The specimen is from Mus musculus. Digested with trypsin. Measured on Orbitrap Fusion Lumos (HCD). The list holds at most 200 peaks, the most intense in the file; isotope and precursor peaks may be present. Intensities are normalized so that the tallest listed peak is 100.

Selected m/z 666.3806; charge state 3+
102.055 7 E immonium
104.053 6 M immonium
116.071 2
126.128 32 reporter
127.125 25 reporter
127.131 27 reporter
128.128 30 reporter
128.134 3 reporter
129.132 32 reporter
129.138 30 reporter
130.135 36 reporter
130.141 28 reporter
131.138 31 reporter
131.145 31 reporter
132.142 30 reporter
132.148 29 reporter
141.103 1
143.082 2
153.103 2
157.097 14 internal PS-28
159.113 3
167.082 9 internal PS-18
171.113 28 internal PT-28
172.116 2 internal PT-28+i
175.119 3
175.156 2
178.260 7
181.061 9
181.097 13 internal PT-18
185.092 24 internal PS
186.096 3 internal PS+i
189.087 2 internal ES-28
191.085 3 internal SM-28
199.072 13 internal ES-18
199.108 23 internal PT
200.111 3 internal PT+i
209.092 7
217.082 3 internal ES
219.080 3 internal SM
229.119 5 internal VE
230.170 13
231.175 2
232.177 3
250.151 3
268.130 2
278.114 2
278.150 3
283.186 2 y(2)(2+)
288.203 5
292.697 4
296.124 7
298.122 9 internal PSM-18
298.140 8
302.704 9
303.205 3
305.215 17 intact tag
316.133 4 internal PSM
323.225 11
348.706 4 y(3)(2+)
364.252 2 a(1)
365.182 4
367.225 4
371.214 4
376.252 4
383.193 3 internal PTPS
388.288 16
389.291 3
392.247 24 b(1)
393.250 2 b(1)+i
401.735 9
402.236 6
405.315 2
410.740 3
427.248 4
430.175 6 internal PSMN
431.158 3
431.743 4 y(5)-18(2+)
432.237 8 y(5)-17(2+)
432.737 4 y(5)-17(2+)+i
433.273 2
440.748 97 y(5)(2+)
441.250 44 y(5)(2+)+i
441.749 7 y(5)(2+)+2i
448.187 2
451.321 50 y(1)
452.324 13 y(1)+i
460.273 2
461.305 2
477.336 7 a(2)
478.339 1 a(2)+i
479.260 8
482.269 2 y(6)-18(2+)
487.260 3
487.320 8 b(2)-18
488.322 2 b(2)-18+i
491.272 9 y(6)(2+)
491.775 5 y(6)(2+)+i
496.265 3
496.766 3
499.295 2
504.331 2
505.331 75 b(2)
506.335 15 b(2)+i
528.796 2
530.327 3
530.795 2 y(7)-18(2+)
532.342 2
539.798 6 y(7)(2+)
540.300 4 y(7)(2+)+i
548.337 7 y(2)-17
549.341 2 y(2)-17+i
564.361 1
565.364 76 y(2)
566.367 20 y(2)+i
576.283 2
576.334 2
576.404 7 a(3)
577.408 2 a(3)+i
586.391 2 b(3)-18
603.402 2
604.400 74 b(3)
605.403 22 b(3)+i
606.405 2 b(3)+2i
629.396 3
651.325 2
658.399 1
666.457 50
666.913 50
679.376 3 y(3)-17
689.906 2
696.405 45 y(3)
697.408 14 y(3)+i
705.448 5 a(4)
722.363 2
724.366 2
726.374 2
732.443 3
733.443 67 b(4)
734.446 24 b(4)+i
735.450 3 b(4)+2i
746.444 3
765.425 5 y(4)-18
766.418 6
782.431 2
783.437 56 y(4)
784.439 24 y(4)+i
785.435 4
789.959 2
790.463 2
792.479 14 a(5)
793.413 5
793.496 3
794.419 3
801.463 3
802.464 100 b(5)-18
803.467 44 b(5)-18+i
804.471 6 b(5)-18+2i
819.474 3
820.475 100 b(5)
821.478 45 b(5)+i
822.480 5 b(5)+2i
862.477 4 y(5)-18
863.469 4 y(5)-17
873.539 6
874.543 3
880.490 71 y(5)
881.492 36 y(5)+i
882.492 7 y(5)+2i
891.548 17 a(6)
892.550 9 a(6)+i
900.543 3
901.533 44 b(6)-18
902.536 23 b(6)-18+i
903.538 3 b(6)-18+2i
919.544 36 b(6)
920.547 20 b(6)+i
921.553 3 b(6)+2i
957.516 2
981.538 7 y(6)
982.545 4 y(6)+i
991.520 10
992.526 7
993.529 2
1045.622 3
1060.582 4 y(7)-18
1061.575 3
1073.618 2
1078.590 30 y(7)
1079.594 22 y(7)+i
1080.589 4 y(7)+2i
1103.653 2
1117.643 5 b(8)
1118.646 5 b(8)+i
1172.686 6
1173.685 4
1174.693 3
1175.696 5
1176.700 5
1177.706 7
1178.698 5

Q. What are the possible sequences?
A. [TMTpro]-SLVESVPTPSMNK[TMTpro] [secure]

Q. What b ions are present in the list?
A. b1, b2, b3, b4, b5, b6 and b8.

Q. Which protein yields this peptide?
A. Inorganic pyrophosphatase 2, mitochondrial (Ppa2, Q91VM9), residues 304 to 316.

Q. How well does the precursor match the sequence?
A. From the calculated m/z, 666.3793, an error of +2.0 ppm follows.

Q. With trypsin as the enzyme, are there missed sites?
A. No site was missed.